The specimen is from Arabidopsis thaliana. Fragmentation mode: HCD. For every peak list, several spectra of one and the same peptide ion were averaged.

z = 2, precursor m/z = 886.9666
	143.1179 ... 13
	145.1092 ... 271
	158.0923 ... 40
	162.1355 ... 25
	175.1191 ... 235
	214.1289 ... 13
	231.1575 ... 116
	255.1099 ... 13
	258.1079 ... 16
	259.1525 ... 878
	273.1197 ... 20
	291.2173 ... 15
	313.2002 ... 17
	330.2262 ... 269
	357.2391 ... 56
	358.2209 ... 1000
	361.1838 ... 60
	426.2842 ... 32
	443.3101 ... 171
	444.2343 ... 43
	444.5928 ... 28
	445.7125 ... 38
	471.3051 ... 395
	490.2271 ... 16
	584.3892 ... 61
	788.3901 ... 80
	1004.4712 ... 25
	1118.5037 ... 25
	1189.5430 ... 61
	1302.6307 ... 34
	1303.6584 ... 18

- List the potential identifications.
  (itraq4)-NVIIANSEGIQEADR [0.99]

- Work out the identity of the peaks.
  145.1092 tag ion
158.0923 y1-NH3
175.1191 y1
231.1575 a1
258.1079 internal QE
259.1525 b1
273.1197 y2-NH3
330.2262 a2
358.2209 b2
361.1838 y3
443.3101 a3
471.3051 b3
490.2271 y4
584.3892 b4
788.3901 y7
1004.4712 y9
1118.5037 y10
1189.5430 y11
1302.6307 y12

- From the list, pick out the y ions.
  y1, y3, y4, y7, y9, y10, y11 and y12.